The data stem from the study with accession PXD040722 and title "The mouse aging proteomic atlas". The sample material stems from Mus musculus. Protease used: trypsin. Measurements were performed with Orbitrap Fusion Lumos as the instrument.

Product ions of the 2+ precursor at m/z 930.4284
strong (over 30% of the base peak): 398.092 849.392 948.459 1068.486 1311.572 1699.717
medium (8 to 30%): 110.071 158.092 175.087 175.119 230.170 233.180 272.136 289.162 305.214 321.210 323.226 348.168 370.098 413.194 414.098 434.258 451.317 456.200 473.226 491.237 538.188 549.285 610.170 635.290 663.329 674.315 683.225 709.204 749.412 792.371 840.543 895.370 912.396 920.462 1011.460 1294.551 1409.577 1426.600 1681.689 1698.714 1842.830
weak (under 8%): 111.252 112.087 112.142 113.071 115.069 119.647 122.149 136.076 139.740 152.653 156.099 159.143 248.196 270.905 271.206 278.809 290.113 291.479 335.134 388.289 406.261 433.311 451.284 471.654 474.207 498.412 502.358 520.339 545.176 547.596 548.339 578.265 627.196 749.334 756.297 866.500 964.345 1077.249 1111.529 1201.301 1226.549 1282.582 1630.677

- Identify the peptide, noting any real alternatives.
  (+304.21)-EDNEGVYNGSW(+15.99)GGR
Conf.: 90%
Close rivals: nothing close

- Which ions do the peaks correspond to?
  112.087 [immonium R-NH3] | 136.076 [immonium Y] | 158.092 [y1-NH3] | 175.119 [y1] | 272.136 [y3-NH3] | 289.162 [y3] | 290.113 [int. SW(+15.99)] | 305.214 [tag ion] | 335.134 [int. YNG] | 406.261 [a1] | 434.258 [b1] | 473.226 [y4-H2O] | 474.207 [y4-NH3] | 491.237 [y4] | 549.285 [b2] | 578.265 [y5] | 635.290 [y6] | 663.329 [b3] | 749.334 [y7] | 792.371 [b4] | 849.392 [b5] | 895.370 [y8-NH3] | 912.396 [y8] | 920.462 [a6] | 948.459 [b6] | 1011.460 [y9] | 1068.486 [y10] | 1111.529 [b7] | 1282.582 [b9] | 1294.551 [y12-NH3] | 1311.572 [y12] | 1409.577 [y13-NH3] | 1426.600 [y13]

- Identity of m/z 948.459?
  The signal at m/z 948.459 is annotated b6: the first 6 residues (EDNEGV), charge 1+.